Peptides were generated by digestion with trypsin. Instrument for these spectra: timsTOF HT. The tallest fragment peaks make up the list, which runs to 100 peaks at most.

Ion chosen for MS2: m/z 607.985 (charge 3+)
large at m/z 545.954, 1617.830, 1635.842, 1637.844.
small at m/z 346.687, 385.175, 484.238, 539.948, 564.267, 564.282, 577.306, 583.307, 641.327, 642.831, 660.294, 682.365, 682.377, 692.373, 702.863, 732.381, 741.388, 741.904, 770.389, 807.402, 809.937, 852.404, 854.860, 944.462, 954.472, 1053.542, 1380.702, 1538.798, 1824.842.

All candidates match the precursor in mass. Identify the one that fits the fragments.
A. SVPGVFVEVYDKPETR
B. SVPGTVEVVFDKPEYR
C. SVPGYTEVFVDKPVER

The answer is B. Matched b and y ions per candidate: 3 for A, 11 for B and 3 for C.

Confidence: 99%
Peak labels: 564.28 y4 | 692.37 y5 | 346.69 y5++ | 807.40 y6 | 954.47 y7 | 1053.54 y8 | 641.33 y10++ | 1380.70 y11 | 741.39 y12++ | 1538.80 y13 | 1635.84 y14 | 545.95 y14+++ | 732.38 y12-H2O++ | 1617.83 y14-H2O | 484.24 PGTVE internal | 583.31 PGTVEV internal